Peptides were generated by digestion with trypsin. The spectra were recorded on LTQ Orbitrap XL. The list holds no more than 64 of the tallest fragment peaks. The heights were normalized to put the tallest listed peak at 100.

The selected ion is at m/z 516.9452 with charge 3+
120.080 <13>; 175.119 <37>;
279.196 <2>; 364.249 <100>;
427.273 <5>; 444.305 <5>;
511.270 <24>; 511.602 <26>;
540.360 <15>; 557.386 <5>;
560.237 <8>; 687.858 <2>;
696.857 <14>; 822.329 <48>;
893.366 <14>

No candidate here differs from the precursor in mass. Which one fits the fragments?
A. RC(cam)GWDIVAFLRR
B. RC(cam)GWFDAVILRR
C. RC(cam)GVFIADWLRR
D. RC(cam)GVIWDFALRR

Chosen: B (RC(cam)GWFDAVILRR).

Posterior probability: 0.99
Matched peaks:
120.080	F immonium
175.119	y1
279.196	y4(2+)
364.249	y6(2+)
427.273	y3-NH3
444.305	y3
511.270	prec-NH3(3+)
511.602	prec-NH3(3+) 13C
540.360	y4-NH3
557.386	y4
560.237	b4
687.858	b11(2+)
696.857	y11(2+)
822.329	b6
893.366	b7